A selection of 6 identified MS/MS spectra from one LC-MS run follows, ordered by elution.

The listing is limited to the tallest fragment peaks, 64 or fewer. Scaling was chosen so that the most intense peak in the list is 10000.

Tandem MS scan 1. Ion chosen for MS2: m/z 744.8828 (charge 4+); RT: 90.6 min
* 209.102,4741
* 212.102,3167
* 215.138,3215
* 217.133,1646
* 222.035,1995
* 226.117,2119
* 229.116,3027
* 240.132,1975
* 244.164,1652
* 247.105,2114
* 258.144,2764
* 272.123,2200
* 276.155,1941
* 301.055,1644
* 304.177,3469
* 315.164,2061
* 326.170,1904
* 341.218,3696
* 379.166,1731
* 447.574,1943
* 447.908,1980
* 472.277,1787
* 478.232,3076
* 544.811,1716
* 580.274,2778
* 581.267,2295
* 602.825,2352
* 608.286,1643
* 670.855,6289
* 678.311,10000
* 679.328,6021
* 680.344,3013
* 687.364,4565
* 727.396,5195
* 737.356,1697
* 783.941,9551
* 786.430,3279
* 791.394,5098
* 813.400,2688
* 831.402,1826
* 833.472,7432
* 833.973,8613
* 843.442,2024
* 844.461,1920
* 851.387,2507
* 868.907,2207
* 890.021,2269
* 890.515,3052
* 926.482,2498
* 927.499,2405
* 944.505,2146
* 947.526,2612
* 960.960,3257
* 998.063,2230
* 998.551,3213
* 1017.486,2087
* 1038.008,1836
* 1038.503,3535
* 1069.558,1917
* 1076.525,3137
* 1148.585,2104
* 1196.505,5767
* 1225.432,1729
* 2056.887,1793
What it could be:
* HALEEVGDETDIVLIHDAVRPFLTER via the M+2 peak | confident
What each peak is:
* 209.102,4741 [b2]
* 212.102,3167 [none]
* 215.138,3215 [none]
* 217.133,1646 [none]
* 222.035,1995 [none]
* 226.117,2119 [b4²⁺]
* 229.116,3027 [none]
* 240.132,1975 [none]
* 244.164,1652 [none]
* 247.105,2114 [none]
* 258.144,2764 [none]
* 272.123,2200 [int. VGD]
* 276.155,1941 [none]
* 301.055,1644 [none]
* 304.177,3469 [b3-H2O]
* 315.164,2061 [none]
* 326.170,1904 [none]
* 341.218,3696 [none]
* 379.166,1731 [none]
* 447.574,1943 [y11³⁺]
* 447.908,1980 [y11³⁺+i]
* 472.277,1787 [none]
* 478.232,3076 [none]
* 544.811,1716 [y9²⁺]
* 580.274,2778 [b5]
* 581.267,2295 [none]
* 602.825,2352 [none]
* 608.286,1643 [none]
* 670.855,6289 [y11²⁺]
* 678.311,10000 [none]
* 679.328,6021 [b6]
* 680.344,3013 [none]
* 687.364,4565 [none]
* 727.396,5195 [y12²⁺]
* 737.356,1697 [none]
* 783.941,9551 [y13²⁺]
* 786.430,3279 [none]
* 791.394,5098 [none]
* 813.400,2688 [none]
* 831.402,1826 [none]
* 833.472,7432 [y14²⁺]
* 833.973,8613 [y14²⁺+i]
* 843.442,2024 [none]
* 844.461,1920 [none]
* 851.387,2507 [b8]
* 868.907,2207 [none]
* 890.021,2269 [y15²⁺]
* 890.515,3052 [y15²⁺+i]
* 926.482,2498 [none]
* 927.499,2405 [none]
* 944.505,2146 [none]
* 947.526,2612 [y16²⁺]
* 960.960,3257 [none]
* 998.063,2230 [y17²⁺]
* 998.551,3213 [none]
* 1017.486,2087 [none]
* 1038.008,1836 [none]
* 1038.503,3535 [none]
* 1069.558,1917 [none]
* 1076.525,3137 [none]
* 1148.585,2104 [y20²⁺]
* 1196.505,5767 [b11]
* 1225.432,1729 [none]
* 2056.887,1793 [none]

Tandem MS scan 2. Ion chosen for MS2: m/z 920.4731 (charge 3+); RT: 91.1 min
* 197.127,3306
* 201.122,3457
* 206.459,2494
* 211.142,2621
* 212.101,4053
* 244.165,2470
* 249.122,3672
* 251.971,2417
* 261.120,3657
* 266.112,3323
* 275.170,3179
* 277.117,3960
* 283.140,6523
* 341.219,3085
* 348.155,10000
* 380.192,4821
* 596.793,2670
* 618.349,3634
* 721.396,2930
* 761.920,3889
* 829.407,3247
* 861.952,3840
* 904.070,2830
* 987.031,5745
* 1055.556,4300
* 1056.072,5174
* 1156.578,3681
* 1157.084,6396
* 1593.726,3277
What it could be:
* FEAVSDHHLAEIRDIIESELAHAR via the M+1 peak | probable
What each peak is:
* 197.127,3306 [none]
* 201.122,3457 [none]
* 206.459,2494 [none]
* 211.142,2621 [none]
* 212.101,4053 [none]
* 244.165,2470 [none]
* 249.122,3672 [a2]
* 251.971,2417 [none]
* 261.120,3657 [none]
* 266.112,3323 [none]
* 275.170,3179 [none]
* 277.117,3960 [b2]
* 283.140,6523 [none]
* 341.219,3085 [none]
* 348.155,10000 [b3]
* 380.192,4821 [none]
* 596.793,2670 [none]
* 618.349,3634 [none]
* 721.396,2930 [none]
* 761.920,3889 [y13²⁺]
* 829.407,3247 [none]
* 861.952,3840 [y15²⁺]
* 904.070,2830 [none]
* 987.031,5745 [y17²⁺]
* 1055.556,4300 [y18²⁺]
* 1056.072,5174 [none]
* 1156.578,3681 [y20²⁺]
* 1157.084,6396 [y20²⁺+i]
* 1593.726,3277 [none]

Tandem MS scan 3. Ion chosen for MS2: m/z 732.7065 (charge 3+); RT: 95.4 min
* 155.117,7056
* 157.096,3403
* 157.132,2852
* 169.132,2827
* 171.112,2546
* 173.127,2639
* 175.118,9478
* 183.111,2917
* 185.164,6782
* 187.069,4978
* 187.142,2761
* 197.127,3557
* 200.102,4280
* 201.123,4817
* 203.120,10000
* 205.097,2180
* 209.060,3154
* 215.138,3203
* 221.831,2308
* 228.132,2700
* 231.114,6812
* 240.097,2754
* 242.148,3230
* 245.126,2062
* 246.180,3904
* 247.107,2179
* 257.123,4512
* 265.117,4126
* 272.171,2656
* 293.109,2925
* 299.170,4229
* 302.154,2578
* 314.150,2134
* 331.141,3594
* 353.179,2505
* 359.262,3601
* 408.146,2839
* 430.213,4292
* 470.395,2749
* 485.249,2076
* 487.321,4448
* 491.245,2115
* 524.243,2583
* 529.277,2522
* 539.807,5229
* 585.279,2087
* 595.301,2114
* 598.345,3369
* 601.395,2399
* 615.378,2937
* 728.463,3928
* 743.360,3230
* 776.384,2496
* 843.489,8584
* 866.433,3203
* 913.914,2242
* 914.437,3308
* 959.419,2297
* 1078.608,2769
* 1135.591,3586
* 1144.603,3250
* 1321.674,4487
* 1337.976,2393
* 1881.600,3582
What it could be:
* VMAQVMTIGEYEDIQQLVK via the M+1 peak | confident
What each peak is:
* 155.117,7056 [none]
* 157.096,3403 [none]
* 157.132,2852 [none]
* 169.132,2827 [none]
* 171.112,2546 [none]
* 173.127,2639 [none]
* 175.118,9478 [none]
* 183.111,2917 [none]
* 185.164,6782 [none]
* 187.069,4978 [none]
* 187.142,2761 [none]
* 197.127,3557 [none]
* 200.102,4280 [none]
* 201.123,4817 [none]
* 203.120,10000 [a2]
* 205.097,2180 [none]
* 209.060,3154 [none]
* 215.138,3203 [none]
* 221.831,2308 [none]
* 228.132,2700 [none]
* 231.114,6812 [b2]
* 240.097,2754 [none]
* 242.148,3230 [none]
* 245.126,2062 [none]
* 246.180,3904 [y2]
* 247.107,2179 [none]
* 257.123,4512 [none]
* 265.117,4126 [none]
* 272.171,2656 [none]
* 293.109,2925 [none]
* 299.170,4229 [int. AQV]
* 302.154,2578 [b3]
* 314.150,2134 [none]
* 331.141,3594 [int. MAQ]
* 353.179,2505 [none]
* 359.262,3601 [y3]
* 408.146,2839 [none]
* 430.213,4292 [b4]
* 470.395,2749 [none]
* 485.249,2076 [none]
* 487.321,4448 [y4]
* 491.245,2115 [none]
* 524.243,2583 [none]
* 529.277,2522 [b5]
* 539.807,5229 [none]
* 585.279,2087 [none]
* 595.301,2114 [none]
* 598.345,3369 [none]
* 601.395,2399 [none]
* 615.378,2937 [y5]
* 728.463,3928 [y6]
* 743.360,3230 [b7-H2O]
* 776.384,2496 [none]
* 843.489,8584 [y7]
* 866.433,3203 [none]
* 913.914,2242 [none]
* 914.437,3308 [b9-NH3]
* 959.419,2297 [none]
* 1078.608,2769 [none]
* 1135.591,3586 [y9]
* 1144.603,3250 [none]
* 1321.674,4487 [none]
* 1337.976,2393 [none]
* 1881.600,3582 [none]

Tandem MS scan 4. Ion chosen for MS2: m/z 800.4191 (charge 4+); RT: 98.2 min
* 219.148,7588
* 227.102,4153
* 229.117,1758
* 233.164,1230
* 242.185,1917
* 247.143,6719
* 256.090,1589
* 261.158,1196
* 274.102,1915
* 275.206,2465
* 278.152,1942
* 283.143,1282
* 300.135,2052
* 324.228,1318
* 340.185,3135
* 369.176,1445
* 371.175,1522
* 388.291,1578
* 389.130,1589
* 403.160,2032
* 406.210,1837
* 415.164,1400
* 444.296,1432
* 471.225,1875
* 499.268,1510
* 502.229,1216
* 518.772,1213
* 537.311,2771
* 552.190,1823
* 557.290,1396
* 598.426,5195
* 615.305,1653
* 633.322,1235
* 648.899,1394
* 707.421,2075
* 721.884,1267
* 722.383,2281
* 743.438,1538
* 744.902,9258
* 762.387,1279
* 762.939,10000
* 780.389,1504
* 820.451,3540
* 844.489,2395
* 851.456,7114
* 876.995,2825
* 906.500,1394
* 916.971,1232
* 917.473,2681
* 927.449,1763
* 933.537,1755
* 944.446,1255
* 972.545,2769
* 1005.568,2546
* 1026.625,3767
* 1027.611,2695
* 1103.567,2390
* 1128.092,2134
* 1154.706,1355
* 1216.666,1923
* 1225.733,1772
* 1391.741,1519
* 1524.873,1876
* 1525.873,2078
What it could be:
* VFIDGTFYGDTDILDPMAAKGEIEPLLKK via the M+2 peak | confident
What each peak is:
* 219.148,7588 [a2]
* 227.102,4153 [none]
* 229.117,1758 [none]
* 233.164,1230 [none]
* 242.185,1917 [none]
* 247.143,6719 [b2]
* 256.090,1589 [int. DGT-H2O]
* 261.158,1196 [none]
* 274.102,1915 [int. DGT]
* 275.206,2465 [y2]
* 278.152,1942 [none]
* 283.143,1282 [none]
* 300.135,2052 [int. PMA]
* 324.228,1318 [int. PLL]
* 340.185,3135 [int. IEP]
* 369.176,1445 [none]
* 371.175,1522 [int. PMAA]
* 388.291,1578 [y3]
* 389.130,1589 [int. GDTD]
* 403.160,2032 [none]
* 406.210,1837 [none]
* 415.164,1400 [int. DPMA]
* 444.296,1432 [none]
* 471.225,1875 [none]
* 499.268,1510 [int. PMAAK]
* 502.229,1216 [none]
* 518.772,1213 [none]
* 537.311,2771 [none]
* 552.190,1823 [none]
* 557.290,1396 [none]
* 598.426,5195 [y5]
* 615.305,1653 [b6-H2O]
* 633.322,1235 [b6]
* 648.899,1394 [y12²⁺]
* 707.421,2075 [none]
* 721.884,1267 [none]
* 722.383,2281 [none]
* 743.438,1538 [none]
* 744.902,9258 [none]
* 762.387,1279 [none]
* 762.939,10000 [y14²⁺]
* 780.389,1504 [b7]
* 820.451,3540 [y15²⁺]
* 844.489,2395 [none]
* 851.456,7114 [none]
* 876.995,2825 [y16²⁺]
* 906.500,1394 [none]
* 916.971,1232 [none]
* 917.473,2681 [none]
* 927.449,1763 [none]
* 933.537,1755 [y17²⁺]
* 944.446,1255 [none]
* 972.545,2769 [none]
* 1005.568,2546 [none]
* 1026.625,3767 [none]
* 1027.611,2695 [none]
* 1103.567,2390 [none]
* 1128.092,2134 [none]
* 1154.706,1355 [y10]
* 1216.666,1923 [none]
* 1225.733,1772 [none]
* 1391.741,1519 [none]
* 1524.873,1876 [y14]
* 1525.873,2078 [y14+i]

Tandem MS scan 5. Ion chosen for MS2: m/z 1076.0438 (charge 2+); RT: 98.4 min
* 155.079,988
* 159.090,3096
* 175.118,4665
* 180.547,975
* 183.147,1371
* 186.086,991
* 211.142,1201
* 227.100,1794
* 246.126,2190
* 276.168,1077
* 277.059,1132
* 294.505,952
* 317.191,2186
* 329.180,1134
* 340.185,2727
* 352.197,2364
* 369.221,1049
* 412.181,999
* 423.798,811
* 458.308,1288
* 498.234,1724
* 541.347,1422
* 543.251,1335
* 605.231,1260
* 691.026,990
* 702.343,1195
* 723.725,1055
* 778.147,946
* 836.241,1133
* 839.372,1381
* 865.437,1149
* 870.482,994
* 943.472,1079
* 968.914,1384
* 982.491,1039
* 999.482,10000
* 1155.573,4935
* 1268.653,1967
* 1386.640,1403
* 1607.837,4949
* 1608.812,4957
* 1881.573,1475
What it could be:
* WGEGLPELLGVPAEQAADAAR via the M+1 peak | probable
What each peak is:
* 155.079,988 [none]
* 159.090,3096 [immonium W]
* 175.118,4665 [y1]
* 180.547,975 [none]
* 183.147,1371 [int. LP-CO]
* 186.086,991 [none]
* 211.142,1201 [int. LP]
* 227.100,1794 [int. PE]
* 246.126,2190 [none]
* 276.168,1077 [none]
* 277.059,1132 [none]
* 294.505,952 [none]
* 317.191,2186 [y3]
* 329.180,1134 [none]
* 340.185,2727 [int. LPE]
* 352.197,2364 [none]
* 369.221,1049 [none]
* 412.181,999 [none]
* 423.798,811 [none]
* 458.308,1288 [none]
* 498.234,1724 [none]
* 541.347,1422 [none]
* 543.251,1335 [b5]
* 605.231,1260 [none]
* 691.026,990 [none]
* 702.343,1195 [y7]
* 723.725,1055 [none]
* 778.147,946 [none]
* 836.241,1133 [none]
* 839.372,1381 [none]
* 865.437,1149 [none]
* 870.482,994 [none]
* 943.472,1079 [none]
* 968.914,1384 [none]
* 982.491,1039 [y20²⁺]
* 999.482,10000 [y10]
* 1155.573,4935 [y12]
* 1268.653,1967 [y13]
* 1386.640,1403 [none]
* 1607.837,4949 [y16]
* 1608.812,4957 [none]
* 1881.573,1475 [none]

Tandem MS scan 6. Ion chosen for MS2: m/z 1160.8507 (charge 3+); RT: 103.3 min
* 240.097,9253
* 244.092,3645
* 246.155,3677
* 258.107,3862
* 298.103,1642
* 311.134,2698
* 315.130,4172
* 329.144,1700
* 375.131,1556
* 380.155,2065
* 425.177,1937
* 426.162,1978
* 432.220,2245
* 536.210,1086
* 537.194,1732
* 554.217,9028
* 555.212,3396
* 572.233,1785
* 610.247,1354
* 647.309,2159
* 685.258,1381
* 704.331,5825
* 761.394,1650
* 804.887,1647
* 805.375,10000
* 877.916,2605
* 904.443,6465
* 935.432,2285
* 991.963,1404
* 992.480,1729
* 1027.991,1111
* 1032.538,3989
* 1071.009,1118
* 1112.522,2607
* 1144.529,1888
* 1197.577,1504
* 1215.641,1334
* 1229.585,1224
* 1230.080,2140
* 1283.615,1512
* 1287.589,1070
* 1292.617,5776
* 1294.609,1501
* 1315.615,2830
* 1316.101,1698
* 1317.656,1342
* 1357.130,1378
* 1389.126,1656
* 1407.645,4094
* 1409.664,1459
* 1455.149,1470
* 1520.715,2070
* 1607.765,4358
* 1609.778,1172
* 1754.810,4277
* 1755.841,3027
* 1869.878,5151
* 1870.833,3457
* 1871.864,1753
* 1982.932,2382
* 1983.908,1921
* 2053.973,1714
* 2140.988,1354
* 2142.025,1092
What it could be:
* EQANEMFGDGIM[Oxidation]SAIDFSLDMEKVTGSQGEAR via the M+1 peak | confident
What each peak is:
* 240.097,9253 [b2-H2O]
* 244.092,3645 [int. NE]
* 246.155,3677 [y2]
* 258.107,3862 [b2]
* 298.103,1642 [none]
* 311.134,2698 [b3-H2O]
* 315.130,4172 [int. ANE]
* 329.144,1700 [b3]
* 375.131,1556 [int. NEM]
* 380.155,2065 [none]
* 425.177,1937 [b4-H2O]
* 426.162,1978 [b4-NH3]
* 432.220,2245 [y4]
* 536.210,1086 [none]
* 537.194,1732 [none]
* 554.217,9028 [b5-H2O]
* 555.212,3396 [b5-NH3]
* 572.233,1785 [b5]
* 610.247,1354 [none]
* 647.309,2159 [y6]
* 685.258,1381 [b6-H2O]
* 704.331,5825 [y7]
* 761.394,1650 [none]
* 804.887,1647 [none]
* 805.375,10000 [y8]
* 877.916,2605 [y16²⁺]
* 904.443,6465 [y9]
* 935.432,2285 [y17²⁺]
* 991.963,1404 [y18²⁺]
* 992.480,1729 [none]
* 1027.991,1111 [none]
* 1032.538,3989 [y10]
* 1071.009,1118 [y20²⁺]
* 1112.522,2607 [y21-CH4SO²⁺]
* 1144.529,1888 [y21²⁺]
* 1197.577,1504 [y23-CH4SO²⁺]
* 1215.641,1334 [none]
* 1229.585,1224 [y23²⁺]
* 1230.080,2140 [y23²⁺+i]
* 1283.615,1512 [none]
* 1287.589,1070 [none]
* 1292.617,5776 [y12]
* 1294.609,1501 [none]
* 1315.615,2830 [y25²⁺]
* 1316.101,1698 [none]
* 1317.656,1342 [none]
* 1357.130,1378 [y26-CH4SO²⁺]
* 1389.126,1656 [y26²⁺]
* 1407.645,4094 [y13]
* 1409.664,1459 [none]
* 1455.149,1470 [none]
* 1520.715,2070 [y14]
* 1607.765,4358 [y15]
* 1609.778,1172 [none]
* 1754.810,4277 [y16]
* 1755.841,3027 [none]
* 1869.878,5151 [y17]
* 1870.833,3457 [none]
* 1871.864,1753 [none]
* 1982.932,2382 [y18]
* 1983.908,1921 [none]
* 2053.973,1714 [y19]
* 2140.988,1354 [y20]
* 2142.025,1092 [none]

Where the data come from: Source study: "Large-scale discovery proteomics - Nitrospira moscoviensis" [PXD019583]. Species: Nitrospira moscoviensis. The sample: run type: fraction series; strain: M-1; genome: NZ_CP011801.1; material: cells; medium: NOB mineral salts medium with nitrite; setting: membrane bioreactor, steady state; extract: soluble protein fraction, high pH reversed-phase fractionated; fraction: high pH fraction 6. The sample was digested using trypsin. The mass spectrometer was Q Exactive.